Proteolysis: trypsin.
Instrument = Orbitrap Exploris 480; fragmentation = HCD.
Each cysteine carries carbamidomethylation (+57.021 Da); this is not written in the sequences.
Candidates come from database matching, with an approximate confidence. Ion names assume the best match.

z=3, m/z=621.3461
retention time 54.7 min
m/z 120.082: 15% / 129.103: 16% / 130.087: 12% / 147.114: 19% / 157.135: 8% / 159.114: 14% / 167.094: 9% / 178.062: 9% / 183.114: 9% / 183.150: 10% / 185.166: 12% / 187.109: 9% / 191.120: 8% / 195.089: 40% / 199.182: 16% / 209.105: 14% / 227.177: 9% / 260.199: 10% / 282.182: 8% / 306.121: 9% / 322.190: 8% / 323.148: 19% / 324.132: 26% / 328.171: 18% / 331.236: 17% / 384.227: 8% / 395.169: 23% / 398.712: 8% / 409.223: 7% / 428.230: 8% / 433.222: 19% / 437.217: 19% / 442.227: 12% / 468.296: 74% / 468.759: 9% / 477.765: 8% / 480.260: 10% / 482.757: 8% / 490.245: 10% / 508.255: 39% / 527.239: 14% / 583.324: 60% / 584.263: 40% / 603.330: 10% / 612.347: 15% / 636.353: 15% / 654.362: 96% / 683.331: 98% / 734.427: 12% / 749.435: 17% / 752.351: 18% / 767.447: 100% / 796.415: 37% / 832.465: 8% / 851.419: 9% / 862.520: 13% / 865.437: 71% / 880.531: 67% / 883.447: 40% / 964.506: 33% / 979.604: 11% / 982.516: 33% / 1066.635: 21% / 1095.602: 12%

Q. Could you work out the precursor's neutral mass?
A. Taking the proton mass 1.00728 off the m/z and then multiplying by 3 gives 1861.016 Da.

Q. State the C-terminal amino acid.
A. K = lysine.

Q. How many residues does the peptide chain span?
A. 18 residues.

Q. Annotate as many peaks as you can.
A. y_1 +K 147.114, y_2 +I 260.199, y_3 +A 331.236, y_4 +H 468.296, y_5 +N[Deamidated] 583.324, y_6 +A 654.362, y_7 +L 767.447, y_7^2 384.227, y_8 +I 880.531, y_9 +V 979.604, y_10 +S 1066.635, b_2 +GH 195.089, b_3 +Q 323.148, b_5 +GF 527.239, b_6 +G 584.263, b_7 +V 683.331, b_8 +L 796.415, b_8^2 398.712, b_9 +S 883.447, b_9^2 442.227, b_10 +V 982.516, b_11 +I 1095.602, y_1-18 129.103, y_1-17 130.087, b_3-17 306.121, b_9-18 865.437, b_9-18^2 433.222, b_10-18 964.506, b_10-18^2 482.757, a_2 167.094, int(SV-28) 159.114, int(SV) 187.109, int(IL-28) 199.182, int(HA) 209.105, int(IL) 227.177, int(HAI) 322.190, int(AN[Deamidated]H) 324.132, int(AN[Deamidated]HA) 395.169, int(LAN[Deamidated]H) 437.217, F immonium 120.082

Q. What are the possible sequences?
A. GHQGFGVLSVILAN[Deamidated]HAIK - 0.99

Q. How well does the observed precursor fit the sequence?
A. The error is -2.4 ppm, given a calculated m/z of 621.3476.

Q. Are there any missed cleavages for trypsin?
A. None present.

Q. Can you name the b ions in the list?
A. b2, b3, b5, b6, b7, b8, b9, b10 and b11.

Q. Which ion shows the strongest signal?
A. Ion y_7 is the peak at m/z 767.447: the last 7 residues (LANHAIK), charge 1+.